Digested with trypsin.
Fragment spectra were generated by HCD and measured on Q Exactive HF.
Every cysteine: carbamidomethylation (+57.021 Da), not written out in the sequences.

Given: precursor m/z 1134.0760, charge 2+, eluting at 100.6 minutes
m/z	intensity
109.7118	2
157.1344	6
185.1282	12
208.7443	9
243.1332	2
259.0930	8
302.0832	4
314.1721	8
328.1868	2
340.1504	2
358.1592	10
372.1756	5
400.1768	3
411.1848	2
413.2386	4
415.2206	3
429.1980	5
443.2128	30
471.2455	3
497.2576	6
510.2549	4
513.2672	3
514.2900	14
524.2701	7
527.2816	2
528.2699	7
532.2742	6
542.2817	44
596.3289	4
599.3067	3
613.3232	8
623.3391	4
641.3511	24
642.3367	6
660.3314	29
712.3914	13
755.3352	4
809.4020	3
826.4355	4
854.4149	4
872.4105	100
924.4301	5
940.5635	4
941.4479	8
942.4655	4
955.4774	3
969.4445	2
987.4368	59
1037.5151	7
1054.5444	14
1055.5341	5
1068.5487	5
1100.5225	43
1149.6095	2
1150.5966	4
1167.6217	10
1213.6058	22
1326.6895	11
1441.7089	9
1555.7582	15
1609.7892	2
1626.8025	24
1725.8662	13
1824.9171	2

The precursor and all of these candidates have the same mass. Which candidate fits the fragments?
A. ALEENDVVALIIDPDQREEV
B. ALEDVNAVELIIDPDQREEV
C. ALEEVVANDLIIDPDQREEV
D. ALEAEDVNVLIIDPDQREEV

C - ALEEVVANDLIIDPDQREEV. The counts of b and y ions that match are 14 for A, 14 for B, 22 for C and 12 for D.

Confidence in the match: 99%
Interpreted peaks:
872.4105 → y7
987.4368 → y8
542.2817 → b5
1100.5225 → y9
443.2128 → b4
660.3314 → y5
1626.8025 → y14
641.3511 → b6
1213.6058 → y10
1555.7582 → y13
1054.5444 → b10
514.2900 → a5
712.3914 → b7
1725.8662 → y15
185.1282 → b2
1326.6895 → y11
1167.6217 → b11
358.1592 → y3-H2O
1441.7089 → y12
941.4479 → b9
259.0930 → int EE
314.1721 → b3
1037.5151 → b10-NH3
524.2701 → b5-H2O
532.2742 → y4
157.1344 → a2
924.4301 → b9-NH3
372.1756 → int LEE
1150.5966 → b11-NH3
623.3391 → b6-H2O
826.4355 → b8
755.3352 → int PDQREE
471.2455 → int LEEV
809.4020 → b8-NH3
415.2206 → a4
243.1332 → int LE
328.1868 → int EVV
1824.9171 → y16
1149.6095 → b11-H2O